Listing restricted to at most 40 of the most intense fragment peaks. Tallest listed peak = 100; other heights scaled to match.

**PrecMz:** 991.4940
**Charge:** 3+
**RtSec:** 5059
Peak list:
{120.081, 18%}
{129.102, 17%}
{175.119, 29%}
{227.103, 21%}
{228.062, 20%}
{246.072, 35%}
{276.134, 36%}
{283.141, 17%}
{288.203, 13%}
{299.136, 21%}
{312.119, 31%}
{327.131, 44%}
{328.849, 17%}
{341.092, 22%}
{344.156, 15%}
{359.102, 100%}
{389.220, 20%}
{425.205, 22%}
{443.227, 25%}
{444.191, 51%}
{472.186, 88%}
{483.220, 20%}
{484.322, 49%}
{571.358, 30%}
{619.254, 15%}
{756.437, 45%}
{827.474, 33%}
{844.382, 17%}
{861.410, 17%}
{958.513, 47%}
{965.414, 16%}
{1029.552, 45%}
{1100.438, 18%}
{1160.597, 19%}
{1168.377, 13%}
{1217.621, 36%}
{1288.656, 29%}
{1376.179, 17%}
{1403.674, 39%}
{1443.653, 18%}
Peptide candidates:
  (carb)-N(deam)SVQSGNLALAASAAAVDAGMAMAGQSPVLR 75%
  (carb)-NSVQ(deam)SGNLALAASAAAVDAGMAMAGQSPVLR 10%
  (carb)-NSVQSGN(deam)LALAASAAAVDAGMAMAGQSPVLR 5%
Source protein: Polypyrimidine tract-binding protein 1 (PTBP1, P26599); Species: Homo sapiens
Assigned peaks under the best match:
175.119  y1
228.062  b2-H2O
246.072  b2
288.203  y2
327.131  b3-H2O
344.156  int(AGQS)
484.322  y4
571.358  y5
756.437  y7
827.474  y8
844.382  b8
958.513  y9
1029.552  y10
1160.597  y11
1217.621  y12
1288.656  y13
1403.674  y14

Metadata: The origin of the sample is Homo sapiens. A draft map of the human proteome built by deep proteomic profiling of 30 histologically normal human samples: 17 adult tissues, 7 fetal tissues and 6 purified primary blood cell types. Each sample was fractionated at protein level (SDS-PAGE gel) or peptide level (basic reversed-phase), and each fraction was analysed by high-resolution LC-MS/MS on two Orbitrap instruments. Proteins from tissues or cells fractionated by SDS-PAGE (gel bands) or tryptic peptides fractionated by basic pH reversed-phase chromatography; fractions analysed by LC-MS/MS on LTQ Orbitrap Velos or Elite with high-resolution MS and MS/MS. Recorded for this sample: clinical group: histologically normal; time: adult; material: monocytes; extract: basic reversed-phase peptide fractionation; method: basic reversed-phase fractionation, LTQ Orbitrap Elite; fraction: 04. Acquired with HCD fragmentation.